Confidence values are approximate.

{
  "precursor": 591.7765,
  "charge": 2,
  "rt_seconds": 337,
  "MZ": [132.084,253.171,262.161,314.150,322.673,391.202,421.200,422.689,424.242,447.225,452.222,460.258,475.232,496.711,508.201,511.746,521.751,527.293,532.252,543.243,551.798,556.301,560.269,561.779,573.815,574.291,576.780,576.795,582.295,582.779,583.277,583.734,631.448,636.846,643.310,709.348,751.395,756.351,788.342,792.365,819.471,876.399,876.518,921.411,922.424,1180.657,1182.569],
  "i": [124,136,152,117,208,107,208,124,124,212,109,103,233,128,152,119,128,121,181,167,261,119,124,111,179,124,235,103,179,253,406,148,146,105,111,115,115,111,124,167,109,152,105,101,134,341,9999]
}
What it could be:
  [Carbamidomethyl]-SSSRGPYESR	30%
Measured neutral mass: 1181.538 Da
Peak annotations:
* 475.232 = b4
* 532.252 = b5
* 792.365 = b7
* 921.411 = b8
* 582.779 = precursor-H2O 2+
* 583.277 = precursor-NH3 2+

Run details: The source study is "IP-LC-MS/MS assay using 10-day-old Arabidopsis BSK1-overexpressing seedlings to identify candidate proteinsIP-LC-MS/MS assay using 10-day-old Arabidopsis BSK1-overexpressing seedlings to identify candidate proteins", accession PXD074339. Organism: Arabidopsis thaliana. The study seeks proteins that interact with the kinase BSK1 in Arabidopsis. Conditions of this sample: material: seedlings; time: 10 days; extract: anti-GFP immunoprecipitation. The proteins were cleaved with trypsin. The instrument was timsTOF Pro, and the fragmentation method was CID.